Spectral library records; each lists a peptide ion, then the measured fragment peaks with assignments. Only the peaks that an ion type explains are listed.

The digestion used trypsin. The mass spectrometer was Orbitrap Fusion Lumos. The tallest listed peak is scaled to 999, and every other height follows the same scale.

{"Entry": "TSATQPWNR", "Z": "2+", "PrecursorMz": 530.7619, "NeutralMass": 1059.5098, "Mz": [101.07, 131.08, 145.10, 155.08, 159.08, 161.09, 171.08, 173.09, 175.12, 189.09, 212.10, 230.11, 242.11, 260.12, 272.14, 289.16, 343.16, 361.17, 398.18, 471.22, 475.24, 555.27, 572.29, 683.33, 700.35, 783.39, 784.38, 801.40, 854.43, 855.42, 872.44, 959.47], "int": [30, 13, 16, 25, 12, 134, 156, 33, 50, 122, 32, 52, 162, 48, 17, 33, 72, 41, 12, 36, 36, 88, 999, 89, 189, 10, 12, 303, 54, 34, 313, 76], "label": ["immonium Q", "internal SA-28", "internal AT-28", "internal AT-18", "internal SA", "a2", "b2-18", "internal AT", "y1", "b2", "internal TQ-18", "internal TQ", "b3-18", "b3", "y2-17", "y2", "b4-18", "b4", "internal PWN", "b5-18", "y3", "y4-17", "y4", "y5-17", "y5", "y6-18", "y6-17", "y6", "y7-18", "y7-17", "y7", "y8"]}
Estimated confidence: high, 99%

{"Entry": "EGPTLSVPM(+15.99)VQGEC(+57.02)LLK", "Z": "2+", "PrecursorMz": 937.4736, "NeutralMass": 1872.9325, "Mz": [129.10, 147.11, 187.07, 256.13, 260.20, 266.11, 294.18, 312.19, 344.16, 347.10, 367.16, 385.17, 472.22, 480.25, 498.26, 533.31, 567.28, 658.29, 662.35, 719.37, 830.41, 847.43, 946.50, 1029.53, 1126.59, 1190.59, 1225.66, 1289.66, 1312.69, 1376.70], "int": [47, 25, 28, 62, 30, 40, 41, 25, 44, 41, 235, 31, 65, 81, 32, 107, 69, 56, 33, 172, 56, 84, 126, 27, 999, 674, 78, 56, 184, 108], "label": ["y1-18", "y1", "b2", "a3", "y2", "b3-18", "internal PTL-18", "internal PTL", "internal VPM(+15.99)", "internal GEC(+57.02)", "b4-18", "b4", "internal PM(+15.99)VQ", "b5-18", "b5", "y4", "b6-18", "internal PM(+15.99)VQGE", "y5", "y6", "y7-17", "y7", "y8", "y9-64", "y10-64", "y10", "y11-64", "y11", "y12-64", "y12"]}
Estimated confidence: high, 99%

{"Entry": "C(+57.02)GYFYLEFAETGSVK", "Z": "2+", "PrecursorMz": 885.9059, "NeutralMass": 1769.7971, "Mz": [120.08, 133.04, 136.08, 147.11, 190.06, 218.06, 283.14, 311.14, 333.21, 353.13, 368.16, 381.12, 390.23, 491.28, 500.19, 528.19, 602.32, 620.32, 691.36, 838.43, 949.45, 967.47, 1080.55, 1243.61, 1390.68], "int": [108, 60, 268, 73, 72, 504, 146, 93, 48, 171, 55, 999, 115, 198, 40, 53, 39, 133, 182, 270, 99, 274, 295, 259, 143], "label": ["immonium F", "a1", "immonium Y", "y1", "a2", "b2", "internal YF-28", "internal YF", "y3", "a3", "internal GYF", "b3", "y4", "y5", "a4", "b4", "y6-18", "y6", "y7", "y8", "y9-18", "y9", "y10", "y11", "y12"]}
Estimated confidence: high, 99%

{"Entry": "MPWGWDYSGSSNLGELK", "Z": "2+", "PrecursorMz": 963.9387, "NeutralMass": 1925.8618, "Mz": [104.05, 129.10, 130.09, 136.08, 147.11, 159.09, 201.10, 229.10, 244.11, 256.14, 260.20, 284.14, 300.15, 341.16, 371.23, 415.18, 446.26, 472.20, 527.24, 545.21, 559.35, 642.26, 673.39, 760.42, 773.30, 847.45, 904.46, 973.50, 974.48, 991.49, 1154.57, 1269.60, 1455.68, 1456.67, 1512.70, 1698.76], "int": [276, 188, 105, 62, 185, 779, 267, 162, 114, 330, 300, 359, 65, 366, 82, 350, 322, 212, 85, 50, 212, 233, 90, 82, 86, 70, 294, 55, 56, 999, 241, 230, 79, 82, 421, 61], "label": ["immonium M", "y1-18", "y1-17", "immonium Y", "y1", "immonium W", "a2", "b2", "internal WG", "internal PW-28", "y2", "internal PW", "internal LGE", "internal PWG", "y3-18", "b3", "y4", "b4", "internal PWGW", "internal WGWD", "y5", "internal PWGWD", "y6", "y7", "b6", "y8", "y9", "y10-18", "y10-17", "y10", "y11", "y12", "y13", "y13 isotope", "y14", "y15"]}
Estimated confidence: high, 99%

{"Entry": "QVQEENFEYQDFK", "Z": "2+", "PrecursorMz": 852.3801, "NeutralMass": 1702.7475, "Mz": [101.07, 120.08, 129.10, 130.09, 147.11, 200.14, 210.12, 211.11, 228.13, 244.09, 258.11, 277.12, 292.13, 294.18, 338.18, 339.17, 356.19, 373.14, 387.15, 407.16, 409.21, 467.22, 468.21, 519.26, 520.25, 537.27, 700.33, 710.31, 729.81, 811.37, 829.37, 843.38, 857.37, 858.36, 976.44, 986.42, 1090.47, 1201.52, 1219.53, 1348.57, 1459.62], "int": [470, 200, 328, 219, 438, 999, 316, 292, 405, 331, 321, 132, 137, 731, 218, 568, 120, 227, 128, 205, 462, 119, 123, 136, 221, 316, 735, 186, 125, 94, 469, 114, 99, 97, 256, 259, 295, 98, 328, 270, 108], "label": ["a1", "immonium F", "y1-18", "y1-17", "y1", "a2", "b2-18", "b2-17", "b2", "internal EN", "internal QE", "internal FE", "internal YQ", "y2", "b3-18", "b3-17", "b3", "internal EEN", "internal QEE", "internal YQD", "y3", "b4-18", "b4-17", "y4-18", "y4-17", "y4", "y5", "b6-18", "y11-18^2+", "y6-18", "y6", "p-18^2+", "b7-18", "b7-17", "y7", "b8-18", "y8", "y9-18", "y9", "y10", "y11-17"]}
Estimated confidence: high, 99%